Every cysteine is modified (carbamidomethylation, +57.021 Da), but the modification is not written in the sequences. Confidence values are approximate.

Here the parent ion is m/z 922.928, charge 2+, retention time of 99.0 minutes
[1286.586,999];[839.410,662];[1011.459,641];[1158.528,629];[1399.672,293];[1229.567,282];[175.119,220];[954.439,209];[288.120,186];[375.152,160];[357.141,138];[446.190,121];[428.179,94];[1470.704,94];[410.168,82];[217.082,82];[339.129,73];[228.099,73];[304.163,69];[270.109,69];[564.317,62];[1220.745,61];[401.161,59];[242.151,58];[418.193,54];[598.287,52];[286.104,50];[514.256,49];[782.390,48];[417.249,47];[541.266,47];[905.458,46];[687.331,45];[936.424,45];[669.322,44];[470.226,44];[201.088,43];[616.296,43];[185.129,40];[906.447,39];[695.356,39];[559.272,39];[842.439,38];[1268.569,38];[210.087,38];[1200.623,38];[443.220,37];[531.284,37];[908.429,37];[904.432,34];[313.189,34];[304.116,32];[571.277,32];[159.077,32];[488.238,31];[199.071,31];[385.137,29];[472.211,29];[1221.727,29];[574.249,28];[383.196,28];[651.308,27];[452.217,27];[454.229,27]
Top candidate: ASSEALGAFGN[+0.9840]GSMFIER
Confidence: 0.98
Competing matches: none found
Theoretical neutral mass: 1843.8411 Da
Share of listed intensity explained: 86%
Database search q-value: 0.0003
Precursor neutral mass: 1843.841 Da
Ions assigned: 159.08 b2+; 175.12 y1+; 185.13 int(AL); 199.07 int(SE-H2O); 201.09 int(EA); 217.08 int(SE); 228.10 b3-H2O+; 242.15 int(ALG); 270.11 int(SEA-H2O); 286.10 int(SSE-H2O); 288.12 int(SEA); 304.12 int(SSE); 304.16 y2+; 313.19 int(ALGA); 357.14 b4-H2O+; 375.15 b4+; 417.25 y3+; 418.19 a5+; 428.18 b5-H2O+; 446.19 b5+; 541.27 b6-H2O+; 559.27 b6+; 564.32 y4+; 598.29 b7-H2O+; 616.30 b7+; 669.32 b8-H2O+; 687.33 b8+; 695.36 y5+; 782.39 y6+; 839.41 y7+; 936.42 y8-H2O+; 954.44 y8+; 1011.46 y9+; 1158.53 y10+; 1229.57 y11+; 1268.57 y12-H2O+; 1286.59 y12+; 1399.67 y13+; 1470.70 y14+

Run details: The specimen is from Bombyx mori. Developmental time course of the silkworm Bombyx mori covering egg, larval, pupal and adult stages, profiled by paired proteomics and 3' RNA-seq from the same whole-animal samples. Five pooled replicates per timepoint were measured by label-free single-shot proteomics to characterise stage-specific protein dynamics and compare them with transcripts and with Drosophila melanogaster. The digest was prepared with trypsin. These are HCD spectra acquired on Orbitrap Exploris 480.